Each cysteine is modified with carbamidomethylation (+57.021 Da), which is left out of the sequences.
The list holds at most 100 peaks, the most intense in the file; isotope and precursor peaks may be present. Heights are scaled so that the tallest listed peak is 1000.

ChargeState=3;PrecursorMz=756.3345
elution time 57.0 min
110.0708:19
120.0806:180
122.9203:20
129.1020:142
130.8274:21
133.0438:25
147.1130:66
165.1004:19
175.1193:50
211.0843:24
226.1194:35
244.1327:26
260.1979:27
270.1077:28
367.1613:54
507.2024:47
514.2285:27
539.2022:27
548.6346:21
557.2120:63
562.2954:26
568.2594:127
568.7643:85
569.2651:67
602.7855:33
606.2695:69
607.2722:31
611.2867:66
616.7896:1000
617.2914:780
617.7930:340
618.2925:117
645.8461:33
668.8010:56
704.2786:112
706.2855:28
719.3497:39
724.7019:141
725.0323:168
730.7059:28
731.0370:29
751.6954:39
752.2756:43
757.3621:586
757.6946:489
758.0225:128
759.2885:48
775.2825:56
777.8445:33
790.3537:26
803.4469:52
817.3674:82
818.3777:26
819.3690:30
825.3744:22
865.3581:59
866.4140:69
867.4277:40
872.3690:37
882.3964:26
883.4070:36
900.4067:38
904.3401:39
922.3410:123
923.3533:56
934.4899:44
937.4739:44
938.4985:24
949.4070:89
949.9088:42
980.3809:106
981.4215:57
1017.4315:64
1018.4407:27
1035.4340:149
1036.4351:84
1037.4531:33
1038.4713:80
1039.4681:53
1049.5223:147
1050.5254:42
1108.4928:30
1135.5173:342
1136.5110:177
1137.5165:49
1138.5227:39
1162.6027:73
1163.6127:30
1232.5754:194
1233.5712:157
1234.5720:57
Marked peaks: 175.1193 [y1 +R]; 507.2024 [y4 +CGD]; 606.2695 [y5 +V]; 719.3497 [y6 +L]; 866.4140 [y7 +F]; 1038.4713 [y9 +GD]; 1135.5173 [y10 +P]; 568.2594 [y10^2]; 1232.5754 [y11 +P]; 616.7896 [y11^2]; 775.2825 [b6]; 922.3410 [b7 +F]; 1035.4340 [b8 +L]; 904.3401 [b7-18]; 1017.4315 [b8-18]; 270.1077 [PGD internal]; 367.1613 [PPGD internal]; 514.2285 [PPGDF internal]; 110.0708 [H immonium]; 120.0806 [F immonium]; 133.0438 [C(cam) immonium]; 568.7643 [y10^2 M+1]; 569.2651 [y10^2 M+2]; 607.2722 [y5 M+1]; 617.2914 [y11^2 M+1]; 617.7930 [y11^2 M+2]; 618.2925 [y11^2 M+3]; 1018.4407 [b8-18 M+1]; 1036.4351 [b8 M+1]; 1039.4681 [y9 M+1]; 1136.5110 [y10 M+1]; 1137.5165 [y10 M+2]; 1138.5227 [y10 M+3]; 1233.5712 [y11 M+1]; 1234.5720 [y11 M+2]
Candidates:
1. W[Dioxidation]HTCSAFLPPGDFLVCGDR, 85%
Mods: dioxidation on W1 | Chemical formula: C100H143N27O30S2 | Monoisotopic mass: 2265.9936 Da | Explained intensity: 56% | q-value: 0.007 | Neutral mass: 2265.982 Da

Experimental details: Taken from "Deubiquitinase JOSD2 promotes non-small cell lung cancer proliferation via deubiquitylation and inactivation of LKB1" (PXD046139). The sample was obtained from Homo sapiens. Recorded for this sample: material: cell lysate affinity pull-down. Peptides were produced with trypsin as the protease. For these measurements the instrument was Q Exactive Plus and fragmentation was done by HCD.